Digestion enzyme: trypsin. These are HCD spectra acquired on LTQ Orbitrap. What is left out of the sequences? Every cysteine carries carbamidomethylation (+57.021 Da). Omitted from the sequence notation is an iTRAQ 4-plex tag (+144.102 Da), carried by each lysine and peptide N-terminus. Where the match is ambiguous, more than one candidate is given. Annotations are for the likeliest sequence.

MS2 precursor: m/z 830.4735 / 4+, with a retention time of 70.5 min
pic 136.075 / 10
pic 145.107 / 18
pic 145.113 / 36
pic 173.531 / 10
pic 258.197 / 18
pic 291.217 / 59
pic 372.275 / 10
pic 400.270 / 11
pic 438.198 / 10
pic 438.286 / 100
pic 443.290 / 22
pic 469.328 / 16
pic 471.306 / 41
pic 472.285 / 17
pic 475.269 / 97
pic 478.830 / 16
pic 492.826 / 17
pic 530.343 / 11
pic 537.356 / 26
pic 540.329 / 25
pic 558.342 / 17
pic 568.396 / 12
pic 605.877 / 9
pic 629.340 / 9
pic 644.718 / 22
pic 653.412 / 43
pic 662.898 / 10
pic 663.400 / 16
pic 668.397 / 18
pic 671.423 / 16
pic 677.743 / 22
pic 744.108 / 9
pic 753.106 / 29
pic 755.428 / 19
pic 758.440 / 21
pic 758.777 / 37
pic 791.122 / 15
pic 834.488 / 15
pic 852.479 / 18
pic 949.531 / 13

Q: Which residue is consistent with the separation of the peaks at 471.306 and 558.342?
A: The distance between the peaks is 87.036, which fits the residue mass of serine (S), 87.032.

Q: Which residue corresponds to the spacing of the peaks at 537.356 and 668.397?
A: Between the peaks lies a gap of 131.041, matching methionine (M), for which the residue mass is 131.040.

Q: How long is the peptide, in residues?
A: Residues: 25.

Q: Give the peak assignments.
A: y1 291.217; y2 438.286; y3 537.356; y4 668.397; y5 755.428; y6 852.479; y7 949.531; y7²⁺ 475.269; y17³⁺ 758.440; b1 258.197; b3 471.306; b4 558.342; b5 671.423; b6 834.488; b4-H2O 540.329; b5-H2O 653.412; a4 530.343; internal-VK 372.275; internal-PENP 438.198; internal-KPV 469.328; internal-PVKV 568.396; internal-PDGSK 629.340; imm. Y 136.075; y17³⁺+i 758.777

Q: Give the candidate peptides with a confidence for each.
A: LVNSLYPDGSKPVKVPENPPSMVFK
Conf.: near certain

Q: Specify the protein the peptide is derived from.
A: Transgelin (TAGLN, Q01995), residues 65 to 89.

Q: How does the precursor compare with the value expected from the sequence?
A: The calculated m/z equals 830.4709; accordingly, the error equals +3.1 ppm.

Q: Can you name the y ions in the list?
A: y1, y2, y3, y4, y5, y6, y7 and y17.